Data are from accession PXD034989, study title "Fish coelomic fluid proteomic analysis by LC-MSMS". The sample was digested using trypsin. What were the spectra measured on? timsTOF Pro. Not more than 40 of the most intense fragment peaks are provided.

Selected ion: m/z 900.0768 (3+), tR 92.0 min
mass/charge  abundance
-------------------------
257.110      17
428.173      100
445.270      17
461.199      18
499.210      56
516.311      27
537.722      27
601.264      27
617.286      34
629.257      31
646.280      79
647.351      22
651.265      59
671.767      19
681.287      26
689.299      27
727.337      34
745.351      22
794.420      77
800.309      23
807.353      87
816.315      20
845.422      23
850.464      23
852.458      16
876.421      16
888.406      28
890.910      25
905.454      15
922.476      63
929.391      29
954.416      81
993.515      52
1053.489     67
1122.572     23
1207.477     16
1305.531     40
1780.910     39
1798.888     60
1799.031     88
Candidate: TMEDPQNLMM(+15.99)VAAEQAQFMANLAK
Certainty: likely
Next best: TMEDPQNLM(+15.99)MVAAEQAQFMANLAK (unlikely)
Protein: Catechol O-methyltransferase domain-containing protein 1 (LOC113057174, A0A6P6L6G7)
Assigned peaks (best match): {"y(7)": 794.420, "y(8)": 922.476, "y(9)": 993.515, "b(8)": 929.391, "y(5)": 516.311, "y(6)": 647.351, "b(7)": 816.315, "y(4)": 445.270, "y(16)-18^2": 876.421, "b(10)": 1207.477, "y(8)-17": 905.454}